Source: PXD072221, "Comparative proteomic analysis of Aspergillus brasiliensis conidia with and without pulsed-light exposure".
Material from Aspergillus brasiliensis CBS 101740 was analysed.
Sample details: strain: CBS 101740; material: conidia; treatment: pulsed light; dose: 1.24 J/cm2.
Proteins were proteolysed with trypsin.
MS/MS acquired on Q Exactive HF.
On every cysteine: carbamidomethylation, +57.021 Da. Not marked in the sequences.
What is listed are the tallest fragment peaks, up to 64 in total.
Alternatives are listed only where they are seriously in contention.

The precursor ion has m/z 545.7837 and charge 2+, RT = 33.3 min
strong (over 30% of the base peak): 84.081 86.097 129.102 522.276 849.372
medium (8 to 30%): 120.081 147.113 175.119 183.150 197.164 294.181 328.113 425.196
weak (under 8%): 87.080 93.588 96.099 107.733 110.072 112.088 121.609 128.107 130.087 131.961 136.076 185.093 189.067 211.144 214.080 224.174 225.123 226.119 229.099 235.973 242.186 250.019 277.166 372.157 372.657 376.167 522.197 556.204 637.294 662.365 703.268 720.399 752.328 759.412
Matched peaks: 147.113 -> y1 | 294.181 -> y2 | 522.276 -> y4 | 637.294 -> y5 | 752.328 -> y6 | 849.372 -> y7 | 425.196 -> y7^2 | 242.186 -> b2 | 129.102 -> y1-H2O | 130.087 -> y1-NH3 | 224.174 -> b2-H2O | 328.113 -> internal-PDD | 376.167 -> internal-PMF | 556.204 -> internal-PDDPM | 84.081 -> Imm-K-NH3 | 86.097 -> Imm-L/I | 120.081 -> Imm-F
Rank 1: KLPDDPMFK - high, 99%
Modifications: none
Formula: C50H79N11O14S
Theoretical neutral mass: 1089.5529 Da
Matched intensity: 66%
Bond coverage: 6 of 8
Protein: Citrate synthase (ASPBRDRAFT_45597, A0A1L9UC89)
Protein positions: 376-384
Protein's organism: Aspergillus brasiliensis